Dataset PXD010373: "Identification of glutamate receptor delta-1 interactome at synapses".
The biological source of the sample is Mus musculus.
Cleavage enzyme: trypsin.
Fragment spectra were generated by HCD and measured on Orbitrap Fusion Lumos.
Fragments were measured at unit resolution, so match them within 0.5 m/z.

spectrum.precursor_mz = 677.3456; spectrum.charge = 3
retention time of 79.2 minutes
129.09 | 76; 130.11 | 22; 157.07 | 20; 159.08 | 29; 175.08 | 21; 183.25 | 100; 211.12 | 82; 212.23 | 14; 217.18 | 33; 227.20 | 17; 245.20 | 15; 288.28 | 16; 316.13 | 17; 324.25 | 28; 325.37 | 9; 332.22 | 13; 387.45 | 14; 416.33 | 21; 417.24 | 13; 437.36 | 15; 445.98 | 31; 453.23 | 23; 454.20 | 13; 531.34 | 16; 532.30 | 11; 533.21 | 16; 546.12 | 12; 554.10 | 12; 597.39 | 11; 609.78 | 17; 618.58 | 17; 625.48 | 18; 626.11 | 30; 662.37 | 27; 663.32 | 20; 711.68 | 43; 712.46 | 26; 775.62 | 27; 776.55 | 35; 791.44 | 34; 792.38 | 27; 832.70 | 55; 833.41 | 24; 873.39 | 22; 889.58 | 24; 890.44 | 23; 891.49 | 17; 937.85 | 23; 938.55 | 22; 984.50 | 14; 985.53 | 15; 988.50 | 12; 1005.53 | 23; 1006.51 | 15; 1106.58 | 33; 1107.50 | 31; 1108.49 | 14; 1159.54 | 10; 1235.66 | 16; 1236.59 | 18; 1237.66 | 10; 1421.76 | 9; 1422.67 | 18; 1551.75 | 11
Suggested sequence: GVPLLEWETDVEMDKLR (prob. 99%)
Elemental formula: C90H144N22O29S
Calculated monoisotopic mass: 2029.0190 Da
Cleavages seen: 13 of 16
Measured neutral mass: 2029.015 Da
Residues whose order the peaks leave open: G1-V2, P3-L4, L5-E6
Peak assignments: 129.09 is a2+ | 157.07 is b2+ | 159.08 is W immonium | 175.08 is y1+ | 288.28 is y2+ | 416.33 is y3+ | 445.98 is y7++ | 531.34 is y4+ | 554.10 is y9++ | 618.58 is y10++ | 625.48 is y15+++ | 662.37 is y5+ | 711.68 is y11++ | 791.44 is y6+ | 832.70 is y13++ | 937.85 is y15++ | 988.50 is y8-NH3+ | 1005.53 is y8+ | 1006.51 is y8+ iso1 | 1106.58 is y9+ | 1235.66 is y10+ | 1421.76 is y11+